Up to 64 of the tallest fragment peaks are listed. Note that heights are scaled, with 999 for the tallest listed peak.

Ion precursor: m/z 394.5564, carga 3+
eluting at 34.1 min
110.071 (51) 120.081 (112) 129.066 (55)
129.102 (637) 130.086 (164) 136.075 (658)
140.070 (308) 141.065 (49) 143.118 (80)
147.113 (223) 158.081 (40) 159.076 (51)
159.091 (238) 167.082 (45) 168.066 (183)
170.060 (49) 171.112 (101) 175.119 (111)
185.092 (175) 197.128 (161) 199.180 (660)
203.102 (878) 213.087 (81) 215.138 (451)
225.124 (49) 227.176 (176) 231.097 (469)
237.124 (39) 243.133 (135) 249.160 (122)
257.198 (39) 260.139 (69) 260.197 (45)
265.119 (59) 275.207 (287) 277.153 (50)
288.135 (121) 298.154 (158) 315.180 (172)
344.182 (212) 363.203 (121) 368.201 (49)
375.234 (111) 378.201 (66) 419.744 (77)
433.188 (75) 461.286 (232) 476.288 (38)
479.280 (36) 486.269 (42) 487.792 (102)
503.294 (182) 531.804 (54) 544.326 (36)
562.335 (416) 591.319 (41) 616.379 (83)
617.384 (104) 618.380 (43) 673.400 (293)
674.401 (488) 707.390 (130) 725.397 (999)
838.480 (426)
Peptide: TEIIYTWKK (confidence 99%)
PTMs: none; Elemental formula: C57H88N12O15; Precursor mass error: -1.6 ppm; Intensity explained: 71%; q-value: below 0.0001; Residues the ladder does not order: T1-E2
Fragment assignments: 147.113 -> y1; 275.207 -> y2; 461.286 -> y3; 562.335 -> y4; 725.397 -> y5; 363.203 -> y5^2; 838.480 -> y6; 419.744 -> y6^2; 476.288 -> y7^2; 231.097 -> b2; 344.182 -> b3; 129.102 -> y1-H2O; 130.086 -> y1-NH3; 257.198 -> y2-H2O; 544.326 -> y4-H2O; 707.390 -> y5-H2O; 531.804 -> y8-H2O^2; 213.087 -> b2-H2O; 203.102 -> a2; 199.180 -> II-CO internal; 215.138 -> EI-CO internal; 225.124 -> EI-H2O internal; 227.176 -> II internal; 237.124 -> YT-CO internal; 243.133 -> EI internal; 249.160 -> IY-CO internal; 260.139 -> TW-CO internal; 265.119 -> YT internal; 277.153 -> IY internal; 288.135 -> TW internal; 315.180 -> WK internal; 378.201 -> IYT internal; 136.075 -> Y immonium; 159.091 -> W immonium

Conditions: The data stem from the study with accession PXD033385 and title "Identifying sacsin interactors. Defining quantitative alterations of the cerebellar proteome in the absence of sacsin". The study covers Homo sapiens and Mus musculus. Sample details: strain: C57BL/6; material: cerebellum; genotype: wild type; extract: whole tissue lysate (8 M urea); method: Orbitrap Exploris 480. The peptides result from digestion with trypsin. How were the ions fragmented? By HCD.